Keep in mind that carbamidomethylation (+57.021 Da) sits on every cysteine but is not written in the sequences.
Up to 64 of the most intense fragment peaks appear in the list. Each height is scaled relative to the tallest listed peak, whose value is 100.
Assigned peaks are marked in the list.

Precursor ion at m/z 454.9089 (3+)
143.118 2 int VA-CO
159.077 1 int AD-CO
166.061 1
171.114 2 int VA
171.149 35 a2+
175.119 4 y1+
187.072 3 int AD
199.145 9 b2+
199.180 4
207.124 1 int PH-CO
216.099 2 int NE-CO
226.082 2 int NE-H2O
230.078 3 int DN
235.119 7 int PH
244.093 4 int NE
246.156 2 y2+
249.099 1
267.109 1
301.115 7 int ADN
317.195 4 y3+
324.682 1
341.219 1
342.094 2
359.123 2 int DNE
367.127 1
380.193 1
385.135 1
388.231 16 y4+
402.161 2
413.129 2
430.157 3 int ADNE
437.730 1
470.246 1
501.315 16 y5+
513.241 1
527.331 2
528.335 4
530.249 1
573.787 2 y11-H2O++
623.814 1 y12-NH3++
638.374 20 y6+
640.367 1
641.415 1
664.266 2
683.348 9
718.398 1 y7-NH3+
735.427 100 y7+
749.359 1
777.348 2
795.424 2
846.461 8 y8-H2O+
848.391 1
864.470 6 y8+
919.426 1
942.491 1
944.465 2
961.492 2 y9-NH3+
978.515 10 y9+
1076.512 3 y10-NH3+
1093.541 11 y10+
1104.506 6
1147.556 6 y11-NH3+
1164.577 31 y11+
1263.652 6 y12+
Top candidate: VVADNEPHLAAAR
Probability: 99%
Calculated monoisotopic mass: 1361.7052 Da; Precursor error: -0.2 ppm; Explained intensity: 84%; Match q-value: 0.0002; Protein's organism: Trichoplusia ni; Precursor neutral mass: 1361.705 Da

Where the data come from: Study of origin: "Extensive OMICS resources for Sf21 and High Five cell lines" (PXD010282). Organisms in this study: Spodoptera frugiperda and Trichoplusia ni. The sample: strain: High Five; material: cells; extract: tryptic peptides, high pH reversed-phase prefractionated; method: MaxQuant Andromeda peak list, HCD FTMS. Protease used: trypsin. Fragment m/z values are singly charged equivalents where a charge could be assigned, and as recorded otherwise.